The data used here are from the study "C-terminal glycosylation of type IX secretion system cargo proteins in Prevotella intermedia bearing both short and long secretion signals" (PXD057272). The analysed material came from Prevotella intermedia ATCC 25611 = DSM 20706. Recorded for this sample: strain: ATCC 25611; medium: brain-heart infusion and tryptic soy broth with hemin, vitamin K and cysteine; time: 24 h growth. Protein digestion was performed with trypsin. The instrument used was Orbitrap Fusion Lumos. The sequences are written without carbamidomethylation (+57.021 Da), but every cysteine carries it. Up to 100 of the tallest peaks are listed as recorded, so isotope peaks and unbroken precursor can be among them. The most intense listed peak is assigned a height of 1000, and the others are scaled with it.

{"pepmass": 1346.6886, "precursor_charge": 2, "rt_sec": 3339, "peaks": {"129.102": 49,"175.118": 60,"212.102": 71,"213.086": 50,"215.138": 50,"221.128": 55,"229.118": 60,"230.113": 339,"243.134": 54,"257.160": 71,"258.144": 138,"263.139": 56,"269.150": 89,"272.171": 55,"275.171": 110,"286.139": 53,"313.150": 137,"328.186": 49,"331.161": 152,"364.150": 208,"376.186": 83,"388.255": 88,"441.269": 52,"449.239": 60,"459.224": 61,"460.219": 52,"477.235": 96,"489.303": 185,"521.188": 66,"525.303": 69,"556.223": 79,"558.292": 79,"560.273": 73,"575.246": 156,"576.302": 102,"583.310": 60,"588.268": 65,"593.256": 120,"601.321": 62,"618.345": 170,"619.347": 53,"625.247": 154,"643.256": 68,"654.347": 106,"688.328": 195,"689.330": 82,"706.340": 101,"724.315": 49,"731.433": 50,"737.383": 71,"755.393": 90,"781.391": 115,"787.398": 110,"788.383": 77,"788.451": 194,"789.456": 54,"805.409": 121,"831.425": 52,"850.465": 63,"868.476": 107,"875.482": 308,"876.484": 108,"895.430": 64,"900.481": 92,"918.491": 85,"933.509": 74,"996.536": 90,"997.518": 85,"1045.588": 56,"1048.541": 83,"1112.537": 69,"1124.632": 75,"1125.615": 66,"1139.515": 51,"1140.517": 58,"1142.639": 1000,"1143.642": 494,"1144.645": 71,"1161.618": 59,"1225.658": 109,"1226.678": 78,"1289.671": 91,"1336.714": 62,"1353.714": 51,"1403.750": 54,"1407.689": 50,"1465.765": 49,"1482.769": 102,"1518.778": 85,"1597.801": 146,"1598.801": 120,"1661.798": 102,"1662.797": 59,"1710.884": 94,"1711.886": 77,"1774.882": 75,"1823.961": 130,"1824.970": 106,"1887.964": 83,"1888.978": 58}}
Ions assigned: y1-H2O+ (129.102), b2-H2O+ (212.102), b2-NH3+ (213.086), internal-TL (215.138), internal-DL (229.118), b2+ (230.113), internal-LE (243.134), y2-H2O+ (257.160), y2-NH3+ (258.144), y2+ (275.171), b3-H2O+ (313.150), internal-DLV (328.186), b3+ (331.161), internal-TFD (364.150), internal-FDL (376.186), y3+ (388.255), internal-DLVL (441.269), b4-H2O+ (460.219), internal-TFDL (477.235), y4+ (489.303), internal-PGLSGL (525.303), b5-H2O+ (575.246), b5+ (593.256), y5-NH3+ (601.321), y5+ (618.345), y5+ M+1 (619.347), b6-H2O+ (688.328), b6-H2O+ M+1 (689.330), b6+ (706.340), y6+ (731.433), b7-H2O+ (787.398), b7-NH3+ (788.383), y7+ (788.451), y7+ M+1 (789.456), b7+ (805.409), y8+ (875.482), y8+ M+1 (876.484), b8-H2O+ (900.481), b8+ (918.491), y10+ (1045.588), y11-H2O+ (1124.632), y11-NH3+ (1125.615), y11+ (1142.639), y11+ M+1 (1143.642), y11+ M+2 (1144.645), y12+ (1289.671), y14-CH4SO+ (1482.769), y15-CH4SO+ (1597.801), y15-CH4SO+ M+1 (1598.801), y15+ (1661.798), y15+ M+1 (1662.797), y16-CH4SO+ (1710.884), y16-CH4SO+ M+1 (1711.886), y16+ (1774.882), y17+ (1887.964), y17+ M+1 (1888.978)
Matches:
- TQTFDLVLLDEQM[Oxidation]PGLSGLETLQK - 0.99
PTMs: oxidation on M13
Formula: C118H194N28O41S
Error: -1.9 ppm
Intensity explained: 68%
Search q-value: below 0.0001
Measured neutral mass: 2691.363 Da
Order not fixed by the main ion series: T1-Q2, F4-D5, D10-Q12, G15-L16, Q23-K24